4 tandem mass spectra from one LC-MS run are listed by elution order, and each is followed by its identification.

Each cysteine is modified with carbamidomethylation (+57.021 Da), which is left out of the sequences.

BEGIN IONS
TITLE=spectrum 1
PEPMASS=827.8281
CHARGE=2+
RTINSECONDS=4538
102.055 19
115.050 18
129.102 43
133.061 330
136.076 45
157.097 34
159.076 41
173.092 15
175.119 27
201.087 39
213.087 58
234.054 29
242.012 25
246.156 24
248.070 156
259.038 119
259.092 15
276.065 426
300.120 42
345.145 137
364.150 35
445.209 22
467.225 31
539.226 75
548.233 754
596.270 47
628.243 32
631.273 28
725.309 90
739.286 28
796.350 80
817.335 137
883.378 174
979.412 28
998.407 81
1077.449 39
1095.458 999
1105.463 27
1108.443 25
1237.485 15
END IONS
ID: (+42.01)-NKDCPDSAEEYER (fairly high, 90%)
Molecular formula: C66H99N19O29S | Intensity explained: 75%
What each peak is:
ion	m/z
y1+ +R	175.119
y3+ +YE	467.225
y4+ +E	596.270
y5+ +E	725.309
y6+ +A	796.350
y7+ +S	883.378
y8+ +D	998.407
y9+ +P	1095.458
y9++	548.233
y10++ +C	628.243
y9-H2O+	1077.449
y9-H2O++	539.226
y10-H2O+	1237.485
int SA	159.076
int AE-CO	173.092
int AE	201.087
int PD	213.087
int DC-CO	248.070
int EE	259.092
int DC	276.065
int PDS	300.120
imm(E)	102.055
imm(Y)	136.076

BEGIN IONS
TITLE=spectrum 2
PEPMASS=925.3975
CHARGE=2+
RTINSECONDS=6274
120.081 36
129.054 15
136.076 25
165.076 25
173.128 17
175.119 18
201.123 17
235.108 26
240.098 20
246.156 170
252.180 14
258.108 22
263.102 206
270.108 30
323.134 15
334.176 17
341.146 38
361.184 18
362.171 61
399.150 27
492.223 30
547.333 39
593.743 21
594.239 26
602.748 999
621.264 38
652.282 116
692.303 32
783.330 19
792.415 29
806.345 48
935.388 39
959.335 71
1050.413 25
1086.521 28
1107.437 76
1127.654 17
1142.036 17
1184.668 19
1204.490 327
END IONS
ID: (+42.01)-NKFDVPGDENAEMDAR (fairly high, 90%)
Molecular formula: C76H116N22O30S | Intensity explained: 84%
What each peak is:
ion	m/z
y1+ +R	175.119
y2+ +A	246.156
y3+ +D	361.184
y4+ +M	492.223
y5+ +E	621.264
y6+ +A	692.303
y7+ +N	806.345
y8+ +E	935.388
y9+ +D	1050.413
y10+ +G	1107.437
y11+ +P	1204.490
y11++	602.748
y12++ +V	652.282
y14++ +FD	783.330
y11-H2O++	593.743
y11-NH3++	594.239
int FD-CO	235.108
int FD	263.102
int PGD	270.108
int FDV	362.171
int PGDE	399.150
imm(F)	120.081

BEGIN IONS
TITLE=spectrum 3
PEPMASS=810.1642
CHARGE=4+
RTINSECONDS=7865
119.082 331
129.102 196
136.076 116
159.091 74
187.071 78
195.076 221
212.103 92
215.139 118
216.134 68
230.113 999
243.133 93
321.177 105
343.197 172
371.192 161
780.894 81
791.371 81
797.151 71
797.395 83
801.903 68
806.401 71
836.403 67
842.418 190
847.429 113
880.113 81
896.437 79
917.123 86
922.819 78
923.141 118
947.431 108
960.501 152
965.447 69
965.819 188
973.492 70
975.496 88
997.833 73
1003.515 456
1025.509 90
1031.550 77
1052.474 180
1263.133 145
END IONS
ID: TQLEQLPEHIKEPIWETLSEEKEESKS (fairly high, 90%)
Molecular formula: C142H225N35O51 | Intensity explained: 61%
What each peak is:
ion	m/z
y3+ +SKS	321.177
y7+	836.403
y8+ +E	965.447
y9+ +S	1052.474
y13++	791.371
y15++ +PI	896.437
y21++	1263.133
y21+++	842.418
y22+++ +L	880.113
y24+++ +EQ	965.819
y25+++ +L	1003.515
b2+ +TQ	230.113
b3+ +L	343.197
y2-H2O+	216.134
y8-H2O+	947.431
b2-H2O+	212.103
int TL	215.139
int LE	243.133
int QLE	371.192
imm(W)	159.091

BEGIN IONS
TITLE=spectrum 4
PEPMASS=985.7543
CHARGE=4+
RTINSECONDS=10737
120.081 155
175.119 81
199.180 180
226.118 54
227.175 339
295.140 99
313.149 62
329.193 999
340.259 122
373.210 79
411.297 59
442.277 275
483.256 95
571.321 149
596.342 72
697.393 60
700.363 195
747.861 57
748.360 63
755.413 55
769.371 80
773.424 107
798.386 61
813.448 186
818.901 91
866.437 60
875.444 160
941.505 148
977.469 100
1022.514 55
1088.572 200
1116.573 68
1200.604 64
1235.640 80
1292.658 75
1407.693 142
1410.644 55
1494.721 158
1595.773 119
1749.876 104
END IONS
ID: ILIATGGM(+15.99)PSTPHESQIPGASLGITSDGFFQLEELPGR (high, 99%)
Molecular formula: C174H275N45O57S | Intensity explained: 89%
What each peak is:
ion	m/z
y1+ +R	175.119
y3+ +PG	329.193
y4+ +L	442.277
y5+ +E	571.321
y6+ +E	700.363
y7+ +L	813.448
y8+ +Q	941.505
y9+ +F	1088.572
y10+ +F	1235.640
y12+ +DG	1407.693
y13+ +S	1494.721
y13++	747.861
y14+ +T	1595.773
y14++	798.386
b2+ +IL	227.175
b3+ +I	340.259
b4+ +A	411.297
b8+	773.424
b13+	1292.658
b16++ +ESQ	818.901
b17+ +I	1749.876
b17++	875.444
b23++	1116.573
b8-H2O+	755.413
b17-H2O++	866.437
b21-H2O++	1022.514
a2+	199.180
int PGA	226.118
int PGAS	313.149
int PGASLG	483.256
imm(F)	120.081
y13++ isotope	748.360

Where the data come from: organism=Homo sapiens. Conditions of this sample: material: prostate tissue, FFPE radical prostatectomy; extract: whole cell protein extract, FASP digest; method: super-SILAC spike-in, SAX fractionation, Q Exactive. Fragmented by HCD.